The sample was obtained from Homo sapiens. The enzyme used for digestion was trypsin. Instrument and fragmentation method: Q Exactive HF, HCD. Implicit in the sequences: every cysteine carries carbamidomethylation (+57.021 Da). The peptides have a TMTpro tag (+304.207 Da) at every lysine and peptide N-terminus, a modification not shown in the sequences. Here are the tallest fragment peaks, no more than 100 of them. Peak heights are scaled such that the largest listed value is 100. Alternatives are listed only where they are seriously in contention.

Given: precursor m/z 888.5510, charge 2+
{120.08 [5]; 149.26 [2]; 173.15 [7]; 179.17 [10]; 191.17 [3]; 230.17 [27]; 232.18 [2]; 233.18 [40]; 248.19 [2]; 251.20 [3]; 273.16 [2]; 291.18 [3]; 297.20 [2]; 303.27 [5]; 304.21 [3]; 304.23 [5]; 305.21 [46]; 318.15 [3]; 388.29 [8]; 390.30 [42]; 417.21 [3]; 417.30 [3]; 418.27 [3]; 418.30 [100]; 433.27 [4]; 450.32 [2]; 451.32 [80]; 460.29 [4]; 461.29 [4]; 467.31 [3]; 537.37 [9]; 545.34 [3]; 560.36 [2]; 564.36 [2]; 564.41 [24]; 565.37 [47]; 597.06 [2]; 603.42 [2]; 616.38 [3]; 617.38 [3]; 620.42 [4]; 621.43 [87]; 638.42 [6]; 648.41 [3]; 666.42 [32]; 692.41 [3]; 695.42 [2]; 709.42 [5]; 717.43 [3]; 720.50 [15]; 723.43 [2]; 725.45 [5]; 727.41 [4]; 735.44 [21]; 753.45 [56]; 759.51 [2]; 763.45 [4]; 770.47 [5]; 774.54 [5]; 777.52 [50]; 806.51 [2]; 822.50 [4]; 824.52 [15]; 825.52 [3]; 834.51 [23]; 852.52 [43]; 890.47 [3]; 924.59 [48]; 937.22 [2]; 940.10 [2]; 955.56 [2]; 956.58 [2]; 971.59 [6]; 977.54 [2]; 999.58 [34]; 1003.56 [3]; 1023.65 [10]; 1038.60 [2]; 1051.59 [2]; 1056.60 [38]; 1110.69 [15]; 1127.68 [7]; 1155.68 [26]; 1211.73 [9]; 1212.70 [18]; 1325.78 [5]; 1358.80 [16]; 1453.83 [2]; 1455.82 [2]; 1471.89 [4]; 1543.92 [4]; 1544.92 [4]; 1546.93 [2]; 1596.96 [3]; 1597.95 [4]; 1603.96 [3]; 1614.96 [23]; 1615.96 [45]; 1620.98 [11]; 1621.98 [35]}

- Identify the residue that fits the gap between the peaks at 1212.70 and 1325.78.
  Peak-to-peak difference 113.08; matches leucine or isoleucine (L/I), residue mass 113.08.

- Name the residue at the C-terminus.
  That is lysine (K).

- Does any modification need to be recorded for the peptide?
  No, there is none to report.

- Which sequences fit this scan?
  #1 LFTSVFGVGLK | almost certain

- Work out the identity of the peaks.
  451.32 y1, 564.41 y2, 621.43 y3, 720.50 y4, 777.52 y5, 924.59 y6, 1023.65 y7, 1110.69 y8, 1211.73 y9, 1358.80 y10, 418.30 b1, 565.37 b2, 666.42 b3, 753.45 b4, 852.52 b5, 999.58 b6, 1056.60 b7, 1155.68 b8, 1212.70 b9, 1325.78 b10, 603.42 y3-H2O, 648.41 b3-H2O, 735.44 b4-H2O, 834.51 b5-H2O, 1038.60 b7-H2O, 390.30 a1, 537.37 a2, 638.42 a3, 725.45 a4, 824.52 a5, 971.59 a6, 1127.68 a8, 120.08 Imm-F, 305.21 whole tag

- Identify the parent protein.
  DNA nucleotidylexotransferase (DNTT, P04053), residues 251 to 261.

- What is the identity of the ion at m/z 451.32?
  The m/z 451.32 peak is y1, meaning the last residue (K), charge 1+.